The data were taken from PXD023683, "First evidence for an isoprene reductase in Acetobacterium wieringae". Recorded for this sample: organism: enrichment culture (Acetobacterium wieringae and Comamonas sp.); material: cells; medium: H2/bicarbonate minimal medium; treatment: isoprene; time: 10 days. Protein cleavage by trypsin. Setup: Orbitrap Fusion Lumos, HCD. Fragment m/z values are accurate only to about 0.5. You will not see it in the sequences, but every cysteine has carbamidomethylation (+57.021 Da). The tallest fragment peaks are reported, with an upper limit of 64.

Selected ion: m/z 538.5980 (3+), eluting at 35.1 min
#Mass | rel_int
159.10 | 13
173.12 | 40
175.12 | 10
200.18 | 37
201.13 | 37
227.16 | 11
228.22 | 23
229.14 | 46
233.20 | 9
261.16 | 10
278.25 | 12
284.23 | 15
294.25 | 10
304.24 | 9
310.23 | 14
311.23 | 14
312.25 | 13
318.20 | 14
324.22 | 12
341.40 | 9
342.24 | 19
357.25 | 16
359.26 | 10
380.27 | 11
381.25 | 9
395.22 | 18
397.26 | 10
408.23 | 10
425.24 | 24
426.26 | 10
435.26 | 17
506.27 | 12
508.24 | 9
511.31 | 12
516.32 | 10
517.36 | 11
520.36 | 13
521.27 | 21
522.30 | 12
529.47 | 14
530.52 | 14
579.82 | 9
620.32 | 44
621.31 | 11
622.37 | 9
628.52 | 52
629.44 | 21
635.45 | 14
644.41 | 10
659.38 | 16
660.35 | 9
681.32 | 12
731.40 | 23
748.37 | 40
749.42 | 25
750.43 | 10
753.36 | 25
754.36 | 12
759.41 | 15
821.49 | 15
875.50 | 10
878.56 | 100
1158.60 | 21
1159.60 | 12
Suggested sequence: NIMPPEAIQNAMER [99%]
Chemical formula: C67H112N20O22S2
Theoretical neutral mass: 1612.7701 Da
Precursor error: +1.3 ppm
Backbone bonds with an ion: 10 of 13
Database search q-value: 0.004
Order taken from the database: N1-I2, P5-A7
Assigned peaks: y1 = 175.12 | a2 = 200.18 | b2 = 228.22 | y2 = 304.24 | b3 = 359.26 | y3 = 435.26 | y4 = 506.27 | y10^2 = 579.82 | y5 = 620.32 | y5+i = 621.31 | y11^2 = 628.52 | y6 = 748.37 | b7 = 753.36 | b7+i = 754.36 | y10 = 1158.60 | y10+i = 1159.60